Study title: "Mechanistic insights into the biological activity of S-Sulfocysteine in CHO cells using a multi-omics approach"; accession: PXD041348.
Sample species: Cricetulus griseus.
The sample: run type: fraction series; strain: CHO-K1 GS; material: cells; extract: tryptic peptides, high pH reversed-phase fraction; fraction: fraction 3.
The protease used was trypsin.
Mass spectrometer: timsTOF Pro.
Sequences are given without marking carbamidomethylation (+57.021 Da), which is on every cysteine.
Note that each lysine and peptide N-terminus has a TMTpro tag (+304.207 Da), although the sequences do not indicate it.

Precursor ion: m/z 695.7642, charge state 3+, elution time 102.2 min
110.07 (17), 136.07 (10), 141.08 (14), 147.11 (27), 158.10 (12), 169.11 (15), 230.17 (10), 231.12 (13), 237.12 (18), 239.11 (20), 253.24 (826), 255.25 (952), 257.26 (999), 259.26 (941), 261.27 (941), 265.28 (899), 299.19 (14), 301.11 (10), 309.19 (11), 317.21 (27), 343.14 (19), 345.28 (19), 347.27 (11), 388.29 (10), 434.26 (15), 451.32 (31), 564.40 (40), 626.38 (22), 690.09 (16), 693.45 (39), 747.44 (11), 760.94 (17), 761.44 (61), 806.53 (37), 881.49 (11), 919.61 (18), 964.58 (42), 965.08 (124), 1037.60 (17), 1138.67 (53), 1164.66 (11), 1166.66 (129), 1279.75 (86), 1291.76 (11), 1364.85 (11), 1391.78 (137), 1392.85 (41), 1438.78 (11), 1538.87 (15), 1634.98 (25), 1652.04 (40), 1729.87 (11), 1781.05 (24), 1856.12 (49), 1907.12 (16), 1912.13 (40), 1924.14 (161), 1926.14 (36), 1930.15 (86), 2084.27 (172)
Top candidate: EKGNEILELK [90%]
Chemical formula: C75[13C]21H164N16[15N]6O27
Calculated mass: 2084.2663 Da
From protein: Nucleoprotein TPR (Tpr, A0A8C2MUJ2)
Organism: Cricetulus griseus
Measured neutral mass: 2084.271 Da
Fragment ions: b5+ at 1166.66 | b6+ at 1279.75 | b8++ at 761.44 | a5+ at 1138.67 | b7+ at 1392.85 | y2+ at 564.40 | y9+ at 1652.04 | y3+ at 693.45 | y4+ at 806.53 | y1+ at 451.32 | y5+ at 919.61 | precursor-NH3+++ at 690.09 | b1+ at 434.26